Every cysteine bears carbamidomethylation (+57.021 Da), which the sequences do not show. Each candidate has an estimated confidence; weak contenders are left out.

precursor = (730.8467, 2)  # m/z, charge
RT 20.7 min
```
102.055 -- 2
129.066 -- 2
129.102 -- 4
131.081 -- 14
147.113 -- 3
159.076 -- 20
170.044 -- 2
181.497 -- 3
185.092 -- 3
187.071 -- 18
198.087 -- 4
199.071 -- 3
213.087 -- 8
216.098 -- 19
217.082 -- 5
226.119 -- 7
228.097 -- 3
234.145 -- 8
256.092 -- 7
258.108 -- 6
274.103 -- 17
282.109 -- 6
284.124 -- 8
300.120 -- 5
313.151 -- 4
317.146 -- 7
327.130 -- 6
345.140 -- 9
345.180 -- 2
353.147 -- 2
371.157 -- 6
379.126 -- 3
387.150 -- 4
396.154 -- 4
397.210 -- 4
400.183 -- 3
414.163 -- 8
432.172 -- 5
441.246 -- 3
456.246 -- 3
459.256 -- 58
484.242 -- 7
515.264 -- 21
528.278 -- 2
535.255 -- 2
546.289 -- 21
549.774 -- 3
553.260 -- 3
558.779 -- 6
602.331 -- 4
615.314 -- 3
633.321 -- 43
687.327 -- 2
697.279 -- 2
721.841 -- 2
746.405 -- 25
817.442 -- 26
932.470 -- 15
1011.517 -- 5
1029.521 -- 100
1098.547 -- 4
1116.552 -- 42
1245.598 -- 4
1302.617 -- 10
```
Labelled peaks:
ion	m/z
y1	147.11
y2	234.15
y4	459.26
y5	546.29
y6	633.32
y7	746.41
y8	817.44
y9	932.47
y10	1029.52
y10++	515.26
y11	1116.55
y11++	558.78
y12	1245.60
y13	1302.62
y14++	687.33
b2	159.08
b3	216.10
b4	345.14
b5	432.17
y1-H2O	129.10
y3-NH3	345.18
y4-H2O	441.25
y5-H2O	528.28
y6-H2O	615.31
y10-H2O	1011.52
y11-H2O	1098.55
y11-H2O++	549.77
b3-H2O	198.09
b4-H2O	327.13
b5-H2O	414.16
b8-H2O	697.28
a2	131.08
a4	317.15
precursor-H2O++	721.84
internal AG	129.07
internal SP	185.09
internal GE	187.07
internal ES-H2O	199.07
internal PD	213.09
internal ES	217.08
internal PQ	226.12
internal GES-H2O	256.09
internal AGE	258.11
internal GES	274.10
internal SPD-H2O	282.11
internal PDA	284.12
internal SPD	300.12
internal SPQ	313.15
internal GESP	371.16
internal PDAL	397.21
internal SSPQ	400.18
internal PDALS	484.24
imm. E	102.06
Match: SAGESPDALSSPQSK
Posterior probability: 0.99
PTMs: none | Monoisotopic mass: 1459.6791 Da | Precursor error: -0.1 ppm | Share of listed intensity explained: 95% | Bonds covered: 13 of 14 | Precursor neutral mass: 1459.679 Da

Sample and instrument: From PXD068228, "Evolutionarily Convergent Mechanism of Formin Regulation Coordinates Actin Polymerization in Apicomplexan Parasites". Sample organism: Toxoplasma gondii ME49. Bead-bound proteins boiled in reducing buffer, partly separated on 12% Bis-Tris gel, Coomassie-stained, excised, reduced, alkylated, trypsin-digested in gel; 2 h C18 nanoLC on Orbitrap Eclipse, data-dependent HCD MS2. Conditions of this sample: strain: ME49; extract: in-gel tryptic digest. The proteins were cleaved with trypsin. Tandem mass spectra were obtained on Orbitrap Eclipse.